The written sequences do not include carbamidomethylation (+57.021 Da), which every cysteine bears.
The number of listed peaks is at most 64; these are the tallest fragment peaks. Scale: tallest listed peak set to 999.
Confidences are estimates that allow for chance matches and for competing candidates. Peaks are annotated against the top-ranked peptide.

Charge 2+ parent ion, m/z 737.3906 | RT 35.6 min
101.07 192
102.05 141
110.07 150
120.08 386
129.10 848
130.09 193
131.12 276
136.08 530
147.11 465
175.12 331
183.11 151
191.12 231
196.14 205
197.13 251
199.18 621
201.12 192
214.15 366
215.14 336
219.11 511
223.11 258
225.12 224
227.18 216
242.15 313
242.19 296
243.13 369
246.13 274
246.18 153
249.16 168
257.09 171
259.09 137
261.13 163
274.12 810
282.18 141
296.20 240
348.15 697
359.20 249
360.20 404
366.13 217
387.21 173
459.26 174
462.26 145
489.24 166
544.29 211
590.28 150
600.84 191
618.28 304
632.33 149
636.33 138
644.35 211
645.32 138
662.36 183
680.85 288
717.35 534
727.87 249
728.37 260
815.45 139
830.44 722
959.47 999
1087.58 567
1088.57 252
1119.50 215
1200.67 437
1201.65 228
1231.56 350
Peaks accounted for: 175.12: y1 | 360.20: y3 | 489.24: y4 | 618.28: y5 | 717.35: y6 | 830.44: y7 | 959.47: y8 | 1087.58: y9 | 544.29: y9^2 | 1200.67: y10 | 600.84: y10^2 | 680.85: y11^2 | 274.12: b2 | 387.21: b3 | 644.35: b5 | 246.13: a2 | 101.07: imm Q | 102.05: imm E
Rank 1: LCLKELVEEQGR
Confidence: very high, 99%
Lower-ranked matches: none in contention
Modifications: only the fixed ones
Precursor error: +0.6 ppm
Precursor neutral mass: 1472.767 Da

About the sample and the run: Conditions of this sample: run type: standard. Fragmentation was carried out by HCD. The sample consists of synthetic peptides.